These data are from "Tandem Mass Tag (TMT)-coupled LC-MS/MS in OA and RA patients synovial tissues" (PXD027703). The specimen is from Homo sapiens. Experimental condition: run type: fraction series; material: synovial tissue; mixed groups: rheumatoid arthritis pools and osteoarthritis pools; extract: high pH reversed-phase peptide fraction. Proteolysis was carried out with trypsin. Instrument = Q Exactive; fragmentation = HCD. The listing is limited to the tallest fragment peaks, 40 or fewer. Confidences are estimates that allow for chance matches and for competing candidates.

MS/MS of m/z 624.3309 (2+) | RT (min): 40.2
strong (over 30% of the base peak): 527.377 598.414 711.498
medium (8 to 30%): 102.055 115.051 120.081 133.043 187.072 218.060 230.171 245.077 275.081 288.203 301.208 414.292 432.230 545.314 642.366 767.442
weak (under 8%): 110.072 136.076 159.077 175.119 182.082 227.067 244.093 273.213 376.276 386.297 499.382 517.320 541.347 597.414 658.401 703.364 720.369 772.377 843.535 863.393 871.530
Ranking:
* [TMT6plex]-ALLALC[Carbamidomethyl]GGED: confident
Elemental formula: C50[13C]4H91N12[15N]O18S | Precursor error: +3.4 ppm | Bond coverage: 6 of 9 | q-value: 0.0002 | Measured neutral mass: 1246.647 Da | Residues whose order the peaks leave open: G7-D10
Labelled peaks: 102.055 E immonium, 115.051 int GG, 133.043 C(cam) immonium, 159.077 int GE-CO, 187.072 int GE, 218.060 int C[Carbamidomethyl]G, 230.171 cleaved tag, 244.093 int GGE, 245.077 y2-H2O, 273.213 a1, 275.081 int C[Carbamidomethyl]GG, 301.208 b1, 386.297 a2, 414.292 b2, 499.382 a3, 527.377 b3, 598.414 b4, 711.498 b5, 843.535 a6, 871.530 b6